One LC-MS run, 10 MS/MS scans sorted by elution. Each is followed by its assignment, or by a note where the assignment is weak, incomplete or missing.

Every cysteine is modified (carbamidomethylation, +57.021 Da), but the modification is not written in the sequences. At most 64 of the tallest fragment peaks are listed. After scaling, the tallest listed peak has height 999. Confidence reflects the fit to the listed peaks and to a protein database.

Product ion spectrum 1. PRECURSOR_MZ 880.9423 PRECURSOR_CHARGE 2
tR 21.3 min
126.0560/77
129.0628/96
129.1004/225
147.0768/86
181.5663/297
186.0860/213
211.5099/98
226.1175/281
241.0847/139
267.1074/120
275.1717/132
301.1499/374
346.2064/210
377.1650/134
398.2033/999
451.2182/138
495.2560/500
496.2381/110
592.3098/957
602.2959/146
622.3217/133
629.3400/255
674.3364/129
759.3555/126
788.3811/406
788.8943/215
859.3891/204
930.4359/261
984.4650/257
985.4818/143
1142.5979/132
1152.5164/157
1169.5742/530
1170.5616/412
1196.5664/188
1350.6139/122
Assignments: 186.0860 is y2-H2O, 226.1175 is int PQ, 301.1499 is y3, 398.2033 is y4, 495.2560 is y5, 592.3098 is y6, 788.3811 is y16 2+, 1169.5742 is b12, 1196.5664 is y12
Suggested sequence: GKPQGPPQQGGHPPPPQG
Est. probability: 90%
Other contenders: nothing close
Molecular formula: C77H117N25O23 | Cleavages seen: 6 of 17 | Order taken from the database: G1-K2, P3-P6, P7-H12, P16-G18

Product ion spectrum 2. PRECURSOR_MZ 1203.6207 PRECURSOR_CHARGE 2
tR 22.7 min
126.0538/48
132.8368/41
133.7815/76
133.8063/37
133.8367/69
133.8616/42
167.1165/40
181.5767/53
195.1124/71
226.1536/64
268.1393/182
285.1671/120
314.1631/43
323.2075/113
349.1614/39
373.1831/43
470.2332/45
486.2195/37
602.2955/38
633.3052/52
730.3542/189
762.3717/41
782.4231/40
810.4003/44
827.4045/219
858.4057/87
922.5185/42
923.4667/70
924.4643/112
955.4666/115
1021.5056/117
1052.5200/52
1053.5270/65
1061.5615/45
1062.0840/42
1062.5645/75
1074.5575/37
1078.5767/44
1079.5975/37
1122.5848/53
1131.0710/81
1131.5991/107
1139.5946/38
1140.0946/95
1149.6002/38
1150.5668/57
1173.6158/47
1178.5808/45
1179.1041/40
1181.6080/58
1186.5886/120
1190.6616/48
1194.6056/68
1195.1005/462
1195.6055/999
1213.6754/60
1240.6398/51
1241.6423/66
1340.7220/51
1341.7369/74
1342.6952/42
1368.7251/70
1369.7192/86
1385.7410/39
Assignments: 268.1393 is b2-NH3, 285.1671 is b2, 323.2075 is int PPK, 349.1614 is int PGGH, 486.2195 is int PGGHH, 633.3052 is y5, 730.3542 is y6, 827.4045 is y7, 924.4643 is y8, 1021.5056 is y9, 1061.5615 is y19 2+, 1074.5575 is b10-H2O, 1131.0710 is y20-NH3 2+, 1139.5946 is y20 2+, 1140.0946 is y20 2+ iso1, 1194.6056 is precursor-H2O 2+, 1195.1005 is precursor-NH3 2+, 1195.6055 is precursor-NH3 2+ iso1, 1368.7251 is b12-NH3, 1369.7192 is b12-NH3 iso1, 1385.7410 is b12
Suggested sequence: QRPPKPGGHHRHPPPPPFQNQ
Est. probability: 90%
Other contenders: nothing close
Molecular formula: C108H160N38O26 | Cleavages seen: 7 of 20 | Order taken from the database: P3-H12, P17-Q21

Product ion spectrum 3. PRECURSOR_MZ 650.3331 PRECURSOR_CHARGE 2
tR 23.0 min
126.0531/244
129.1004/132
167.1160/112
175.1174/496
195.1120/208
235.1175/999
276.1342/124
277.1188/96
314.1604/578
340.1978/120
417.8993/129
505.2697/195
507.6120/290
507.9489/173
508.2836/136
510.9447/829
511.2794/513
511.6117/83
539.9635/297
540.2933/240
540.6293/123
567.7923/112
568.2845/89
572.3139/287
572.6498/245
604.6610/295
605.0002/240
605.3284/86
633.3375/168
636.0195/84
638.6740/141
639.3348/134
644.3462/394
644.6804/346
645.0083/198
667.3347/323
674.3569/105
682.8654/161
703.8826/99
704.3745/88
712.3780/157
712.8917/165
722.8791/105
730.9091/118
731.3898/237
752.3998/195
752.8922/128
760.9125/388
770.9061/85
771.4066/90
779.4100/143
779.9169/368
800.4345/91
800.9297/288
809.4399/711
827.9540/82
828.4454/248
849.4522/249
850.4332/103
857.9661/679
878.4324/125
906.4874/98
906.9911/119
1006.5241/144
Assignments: 276.1342 is y2-H2O, 277.1188 is y2-NH3, 567.7923 is b12 2+, 633.3375 is y6, 667.3347 is b7, 850.4332 is a10, 878.4324 is b10, 1006.5241 is b11
Suggested sequence: KGMHGGVPGGKQF
Est. probability: 90%
Other contenders: nothing close
Molecular formula: C57H90N18O15S | Cleavages seen: 4 of 12 | Order taken from the database: K1-V7, P8-G10

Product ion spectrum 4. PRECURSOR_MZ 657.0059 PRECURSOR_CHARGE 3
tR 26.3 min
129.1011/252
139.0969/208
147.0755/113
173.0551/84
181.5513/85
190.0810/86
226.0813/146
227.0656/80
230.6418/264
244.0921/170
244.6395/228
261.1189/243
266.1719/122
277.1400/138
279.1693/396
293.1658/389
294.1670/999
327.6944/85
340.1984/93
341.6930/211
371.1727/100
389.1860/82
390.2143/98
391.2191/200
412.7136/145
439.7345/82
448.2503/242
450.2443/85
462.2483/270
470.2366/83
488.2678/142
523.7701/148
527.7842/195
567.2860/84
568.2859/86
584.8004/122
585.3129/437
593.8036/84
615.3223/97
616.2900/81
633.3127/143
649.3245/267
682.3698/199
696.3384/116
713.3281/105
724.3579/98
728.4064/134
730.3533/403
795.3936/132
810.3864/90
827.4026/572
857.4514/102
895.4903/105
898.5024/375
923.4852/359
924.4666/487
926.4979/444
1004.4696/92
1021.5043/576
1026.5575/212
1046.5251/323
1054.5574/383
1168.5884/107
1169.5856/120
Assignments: 173.0551 is y2-NH3, 190.0810 is y2, 412.7136 is b9 2+, 462.2483 is b10 2+, 523.7701 is y10 2+, 895.4903 is a10, 923.4852 is b10, 1046.5251 is y10
Suggested sequence: KAGKGMHGGVPGGKQFIENG
Est. probability: 60%
Other contenders: nothing close
Likely interfering peptide: RHPPPPPFQNQ/2 at m/z 657.84, with 147.0755 is y1, 261.1189 is y2, 294.1670 is b2, 391.2191 is b3, 730.3533 is y6, 827.4026 is y7, 926.4979 is b8, 1021.5043 is y9, 1054.5574 is b9

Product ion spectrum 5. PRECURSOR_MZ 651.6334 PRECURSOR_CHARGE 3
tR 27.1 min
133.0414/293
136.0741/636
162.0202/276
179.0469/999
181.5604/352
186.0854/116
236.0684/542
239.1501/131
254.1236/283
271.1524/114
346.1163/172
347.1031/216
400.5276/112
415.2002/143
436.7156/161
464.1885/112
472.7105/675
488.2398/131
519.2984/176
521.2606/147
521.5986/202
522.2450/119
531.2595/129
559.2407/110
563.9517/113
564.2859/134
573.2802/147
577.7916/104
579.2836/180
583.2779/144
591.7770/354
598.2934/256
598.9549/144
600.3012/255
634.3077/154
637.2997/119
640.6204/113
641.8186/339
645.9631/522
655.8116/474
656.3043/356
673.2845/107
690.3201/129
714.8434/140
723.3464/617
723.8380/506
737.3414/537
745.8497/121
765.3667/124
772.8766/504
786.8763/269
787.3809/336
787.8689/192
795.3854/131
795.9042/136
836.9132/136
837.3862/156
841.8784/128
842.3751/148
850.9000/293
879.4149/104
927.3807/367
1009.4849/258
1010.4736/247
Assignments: 133.0414 is imm. C(cam), 136.0741 is imm. Y, 179.0469 is y1, 186.0854 is int QG, 236.0684 is y2, 254.1236 is b2-NH3, 271.1524 is b2, 346.1163 is y3-H2O, 347.1031 is y3-NH3, 415.2002 is b6 2+, 464.1885 is b7-NH3 2+, 472.7105 is b7 2+, 522.2450 is b8 2+, 559.2407 is b4, 591.7770 is b9-NH3 2+, 600.3012 is b9 2+, 645.9631 is precursor-NH3 3+, 655.8116 is b10-NH3 2+, 673.2845 is b5, 737.3414 is b11-NH3 2+, 745.8497 is b11 2+, 786.8763 is b12-NH3 2+, 787.3809 is b12-NH3 2+ iso1, 795.3854 is b12 2+, 841.8784 is y13 2+, 842.3751 is y13 2+ iso1, 850.9000 is b13-NH3 2+, 879.4149 is b14-NH3 2+, 927.3807 is b7-NH3, 1009.4849 is y8
Suggested sequence: NRCQNRDVRQYVQGC
Est. probability: 99%
Other contenders: nothing close
Molecular formula: C76H125N31O26S2 | Cleavages seen: 11 of 14 | Order taken from the database: N1-R2, C3-Q4, Q10-Y11

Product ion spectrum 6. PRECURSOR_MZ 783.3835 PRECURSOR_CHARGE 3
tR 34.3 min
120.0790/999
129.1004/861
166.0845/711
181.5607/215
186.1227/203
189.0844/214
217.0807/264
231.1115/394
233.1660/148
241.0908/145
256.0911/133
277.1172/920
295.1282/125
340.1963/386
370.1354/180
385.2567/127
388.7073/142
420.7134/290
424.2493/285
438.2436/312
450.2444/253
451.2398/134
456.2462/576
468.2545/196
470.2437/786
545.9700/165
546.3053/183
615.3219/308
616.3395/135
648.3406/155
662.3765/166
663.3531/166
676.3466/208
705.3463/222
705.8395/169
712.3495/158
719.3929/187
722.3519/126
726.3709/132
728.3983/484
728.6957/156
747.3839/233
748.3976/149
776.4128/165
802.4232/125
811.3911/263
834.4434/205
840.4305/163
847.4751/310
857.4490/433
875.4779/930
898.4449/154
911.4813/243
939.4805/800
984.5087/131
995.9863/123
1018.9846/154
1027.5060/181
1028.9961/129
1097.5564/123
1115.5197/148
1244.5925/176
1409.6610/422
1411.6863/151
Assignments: 120.0790 is b3-H2O 2+, 166.0845 is y1, 277.1172 is y2-H2O, 295.1282 is y2, 340.1963 is int PGGK, 385.2567 is b4, 420.7134 is b9 2+, 468.2545 is int PGGKQ, 470.2437 is b10 2+, 615.3219 is int PGGKQF, 662.3765 is b7-CH4SO, 705.3463 is y13 2+, 719.3929 is b8-CH4SO, 726.3709 is b7, 776.4128 is b9-CH4SO, 840.4305 is b9, 875.4779 is b10-CH4SO, 911.4813 is a10, 939.4805 is b10, 1018.9846 is b21-NH3 2+, 1027.5060 is b21 2+, 1409.6610 is y13
Suggested sequence: KAGKGM[Oxidation]HGGVPGGKQFIENGSEF
Est. probability: 90%
Other contenders: nothing close
Molecular formula: C102H158N30O32S | Cleavages seen: 6 of 22 | Order taken from the database: K1-K4, G5-H7, P11-S21

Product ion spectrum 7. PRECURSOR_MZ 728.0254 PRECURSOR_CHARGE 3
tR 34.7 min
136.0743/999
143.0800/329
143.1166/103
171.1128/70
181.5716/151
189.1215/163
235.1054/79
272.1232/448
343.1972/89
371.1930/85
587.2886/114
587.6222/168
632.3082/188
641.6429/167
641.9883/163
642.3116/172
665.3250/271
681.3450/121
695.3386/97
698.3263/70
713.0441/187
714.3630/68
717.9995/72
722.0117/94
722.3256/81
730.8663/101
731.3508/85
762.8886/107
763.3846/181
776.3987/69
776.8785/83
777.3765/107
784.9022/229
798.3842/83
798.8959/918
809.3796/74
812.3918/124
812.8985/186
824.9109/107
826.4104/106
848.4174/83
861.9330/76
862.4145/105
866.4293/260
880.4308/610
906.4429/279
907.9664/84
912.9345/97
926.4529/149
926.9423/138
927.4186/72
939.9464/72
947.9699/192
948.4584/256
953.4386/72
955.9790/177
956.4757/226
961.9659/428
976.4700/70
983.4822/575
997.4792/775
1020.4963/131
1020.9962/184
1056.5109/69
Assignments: 136.0743 is imm. Y, 143.0800 is b2, 171.1128 is y2-H2O, 189.1215 is y2, 235.1054 is int YA, 272.1232 is b3, 343.1972 is a4, 371.1930 is b4, 722.0117 is precursor-H2O 3+, 798.8959 is b14 2+, 824.9109 is y14 2+, 880.4308 is b15 2+, 906.4429 is y15 2+, 953.4386 is b16-NH3 2+, 955.9790 is y16 2+, 956.4757 is y16 2+ iso1, 961.9659 is b16 2+, 997.4792 is b17 2+, 1020.4963 is y17 2+, 1020.9962 is y17 2+ iso1
Suggested sequence: AAEVYGTERQPRTHYYAVA
Est. probability: 99%
Other contenders: nothing close
Molecular formula: C97H144N28O30 | Cleavages seen: 8 of 18 | Order taken from the database: G6-H14, V18-A19

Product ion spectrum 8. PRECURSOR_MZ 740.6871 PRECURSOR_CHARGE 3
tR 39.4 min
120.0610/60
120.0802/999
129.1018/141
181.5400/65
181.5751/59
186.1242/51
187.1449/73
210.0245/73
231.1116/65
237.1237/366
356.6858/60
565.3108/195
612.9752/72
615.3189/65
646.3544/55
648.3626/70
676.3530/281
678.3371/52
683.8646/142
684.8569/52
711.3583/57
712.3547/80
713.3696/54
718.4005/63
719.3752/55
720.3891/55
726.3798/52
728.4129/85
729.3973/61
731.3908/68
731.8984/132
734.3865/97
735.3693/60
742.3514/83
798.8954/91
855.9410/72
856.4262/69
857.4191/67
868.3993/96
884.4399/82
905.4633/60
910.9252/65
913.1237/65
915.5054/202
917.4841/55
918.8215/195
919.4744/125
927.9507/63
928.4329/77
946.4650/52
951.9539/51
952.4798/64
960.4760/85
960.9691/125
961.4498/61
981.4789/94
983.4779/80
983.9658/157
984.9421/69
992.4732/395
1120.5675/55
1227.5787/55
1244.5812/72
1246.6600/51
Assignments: 120.0802 is imm. F, 186.1242 is b2, 237.1237 is y2, 676.3530 is b8-CH4SO, 734.3865 is b15 2+, 798.8954 is b16 2+, 884.4399 is b18 2+, 927.9507 is b19 2+, 983.9658 is b20-NH3 2+, 992.4732 is b20 2+
Suggested sequence: GKGM[Oxidation]HGGVPGGKQFIENGSEFA
Est. probability: 85%
Other contenders: GKGMHGGVP[Oxidation]GGKQFIENGSEFA [5%]
The doubt is over which residue is modified.
Molecular formula: C96H146N28O31S | Cleavages seen: 6 of 21 | Order taken from the database: G1-K2, G3-I15, N17-G18, F21-A22

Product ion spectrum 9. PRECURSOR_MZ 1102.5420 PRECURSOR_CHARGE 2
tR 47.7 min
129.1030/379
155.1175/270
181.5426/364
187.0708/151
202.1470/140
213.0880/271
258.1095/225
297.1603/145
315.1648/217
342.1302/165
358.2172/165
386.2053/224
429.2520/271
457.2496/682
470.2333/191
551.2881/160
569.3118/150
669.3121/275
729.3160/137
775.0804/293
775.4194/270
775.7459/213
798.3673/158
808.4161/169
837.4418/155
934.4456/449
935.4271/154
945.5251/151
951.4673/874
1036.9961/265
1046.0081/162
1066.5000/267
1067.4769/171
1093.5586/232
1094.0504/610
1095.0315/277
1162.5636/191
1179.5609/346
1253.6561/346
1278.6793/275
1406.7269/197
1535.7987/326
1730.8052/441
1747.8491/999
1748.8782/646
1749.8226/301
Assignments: 187.0708 is int AD, 213.0880 is int PD, 258.1095 is int ADA, 297.1603 is b3-H2O, 315.1648 is b3, 342.1302 is int PDE, 386.2053 is b4, 457.2496 is b5, 669.3121 is b7, 798.3673 is b8, 934.4456 is y8-NH3, 951.4673 is y8, 1066.5000 is y9, 1093.5586 is precursor-H2O 2+, 1094.0504 is precursor-NH3 2+, 1162.5636 is y10-NH3, 1179.5609 is y10, 1253.6561 is b12, 1406.7269 is y12, 1535.7987 is y13, 1730.8052 is y15-NH3, 1747.8491 is y15
Suggested sequence: KADAAPDEKVLDSGFREIEN
Est. probability: 90%
Other contenders: nothing close
Molecular formula: C94H150N26O35 | Cleavages seen: 8 of 19 | Order taken from the database: K1-D3, P6-D7, K9-V10, S13-N20

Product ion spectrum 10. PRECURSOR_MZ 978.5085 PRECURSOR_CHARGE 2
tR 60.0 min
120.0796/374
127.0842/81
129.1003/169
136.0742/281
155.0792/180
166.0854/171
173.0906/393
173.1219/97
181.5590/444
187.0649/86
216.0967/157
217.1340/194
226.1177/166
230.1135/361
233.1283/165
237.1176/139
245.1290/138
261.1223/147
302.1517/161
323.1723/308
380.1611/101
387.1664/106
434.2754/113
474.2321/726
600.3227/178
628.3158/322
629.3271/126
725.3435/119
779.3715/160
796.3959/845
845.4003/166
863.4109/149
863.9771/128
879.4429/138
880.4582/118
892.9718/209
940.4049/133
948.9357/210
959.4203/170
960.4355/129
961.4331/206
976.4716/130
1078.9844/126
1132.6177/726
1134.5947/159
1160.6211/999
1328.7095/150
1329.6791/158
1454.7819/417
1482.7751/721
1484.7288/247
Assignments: 120.0796 is imm. F, 127.0842 is a2, 136.0742 is imm. Y, 155.0792 is b2, 173.0906 is y2, 217.1340 is int PF-CO, 226.1177 is int PQ, 230.1135 is y3, 233.1283 is int PY-CO, 245.1290 is int PF, 261.1223 is int PY, 323.1723 is int PPQ, 474.2321 is y5, 600.3227 is a6, 628.3158 is b6, 779.3715 is y8-NH3, 796.3959 is y8, 879.4429 is b9, 892.9718 is y18-NH3 2+, 1132.6177 is a12, 1134.5947 is y12, 1160.6211 is b12, 1328.7095 is y14, 1454.7819 is a15, 1482.7751 is b15
Suggested sequence: GPRGPYPPGPLAPPQPFGPG
Est. probability: 90%
Other contenders: nothing close
Molecular formula: C93H134N24O23 | Cleavages seen: 8 of 19 | Order taken from the database: G1-P2, R3-Y6, P10-A12, P13-Q15, P16-F17, P19-G20

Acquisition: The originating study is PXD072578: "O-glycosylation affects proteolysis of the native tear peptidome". Organism of origin: Homo sapiens. Experimental condition: material: tear fluid; extract: endogenous peptides (10 kDa filtrate). The samples were not digested with a protease. Instrument: Orbitrap Eclipse; fragmentation: HCD.